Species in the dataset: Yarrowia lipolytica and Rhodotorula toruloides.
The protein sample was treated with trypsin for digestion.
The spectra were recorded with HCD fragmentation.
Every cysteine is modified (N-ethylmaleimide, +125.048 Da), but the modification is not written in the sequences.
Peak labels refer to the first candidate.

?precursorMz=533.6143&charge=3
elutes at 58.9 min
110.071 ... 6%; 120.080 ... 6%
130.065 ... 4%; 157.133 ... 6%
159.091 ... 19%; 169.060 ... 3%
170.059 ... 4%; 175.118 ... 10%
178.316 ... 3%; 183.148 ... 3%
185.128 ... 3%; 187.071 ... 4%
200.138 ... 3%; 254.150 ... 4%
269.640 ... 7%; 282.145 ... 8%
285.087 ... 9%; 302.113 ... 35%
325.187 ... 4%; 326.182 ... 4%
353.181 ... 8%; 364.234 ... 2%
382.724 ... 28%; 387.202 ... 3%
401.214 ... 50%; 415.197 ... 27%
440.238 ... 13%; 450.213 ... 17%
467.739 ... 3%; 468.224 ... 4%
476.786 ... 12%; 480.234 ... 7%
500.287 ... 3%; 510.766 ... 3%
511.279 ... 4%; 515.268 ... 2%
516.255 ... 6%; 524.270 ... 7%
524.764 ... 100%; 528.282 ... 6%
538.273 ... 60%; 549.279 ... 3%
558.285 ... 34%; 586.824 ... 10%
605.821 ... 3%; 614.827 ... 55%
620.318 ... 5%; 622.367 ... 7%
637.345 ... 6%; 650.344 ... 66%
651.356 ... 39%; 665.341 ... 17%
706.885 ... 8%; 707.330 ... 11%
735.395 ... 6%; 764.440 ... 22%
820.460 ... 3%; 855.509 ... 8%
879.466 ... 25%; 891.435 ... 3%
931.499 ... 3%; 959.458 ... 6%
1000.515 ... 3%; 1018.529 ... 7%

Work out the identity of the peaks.
175.118 (y1 +R), 450.213 (y4 +GMS), 959.458 (y9), 480.234 (y9++), 558.285 (y10++ +R), 614.827 (y11++ +L), 650.344 (y12++ +A), 706.885 (y13++ +L), 735.395 (y14++ +G), 187.071 (b2 +EG), 549.279 (y10-H2O++), 605.821 (y11-H2O++), 169.060 (b2-H2O), 282.145 (b3-H2O), 353.181 (b4-H2O), 622.367 (b6-H2O), 931.499 (b9-H2O), 1018.529 (b10-H2O)

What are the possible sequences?
EGLALRPPDSLGMSR [high]

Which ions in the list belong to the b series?
b2.

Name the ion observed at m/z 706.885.
Identity of m/z 706.885: y13++ - the last 13 residues (LALRPPDSLGMSR), charge 2+.